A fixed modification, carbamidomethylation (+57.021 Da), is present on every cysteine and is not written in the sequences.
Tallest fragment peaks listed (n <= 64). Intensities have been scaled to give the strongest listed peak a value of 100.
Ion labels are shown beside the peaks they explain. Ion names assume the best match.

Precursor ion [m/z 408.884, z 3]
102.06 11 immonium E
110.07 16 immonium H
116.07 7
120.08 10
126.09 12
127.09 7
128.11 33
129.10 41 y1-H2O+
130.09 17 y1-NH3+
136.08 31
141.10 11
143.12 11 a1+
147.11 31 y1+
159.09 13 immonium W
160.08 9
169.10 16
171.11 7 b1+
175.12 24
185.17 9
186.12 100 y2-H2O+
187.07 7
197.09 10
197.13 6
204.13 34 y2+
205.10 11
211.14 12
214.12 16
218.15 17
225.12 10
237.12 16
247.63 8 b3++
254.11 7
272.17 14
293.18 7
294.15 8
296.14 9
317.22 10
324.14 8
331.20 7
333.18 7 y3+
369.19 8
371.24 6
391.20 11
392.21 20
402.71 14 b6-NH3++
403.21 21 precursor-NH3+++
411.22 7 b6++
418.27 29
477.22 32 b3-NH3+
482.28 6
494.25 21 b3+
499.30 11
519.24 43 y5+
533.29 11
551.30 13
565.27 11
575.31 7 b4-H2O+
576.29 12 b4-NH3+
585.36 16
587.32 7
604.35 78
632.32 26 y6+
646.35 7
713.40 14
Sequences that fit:
  [Acetyl]-KWHVIDAEGK (0.90)
Modifications: acetylation on the N-terminus | Elemental formula: C56H85N15O16 | Theoretical neutral mass: 1223.6299 Da | Intensity explained: 45% | Bonds covered: 8 of 9 | From protein: Large ribosomal subunit protein uL13 (rplM, A0ABT6T9B7) | Location: 15-24 | Measured neutral mass: 1223.630 Da | Order not fixed by the main ion series: W2-H3

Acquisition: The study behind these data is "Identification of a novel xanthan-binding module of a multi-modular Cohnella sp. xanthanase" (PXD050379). Taxonomy: Cohnella sp. Recorded for this sample: strain: 56 VKM B-36720; genome: JAZDQE000000000; material: culture supernatant (secretome); extract: in-gel tryptic digest. The protease used was trypsin. Instrument: Q Exactive HF; fragmentation: HCD.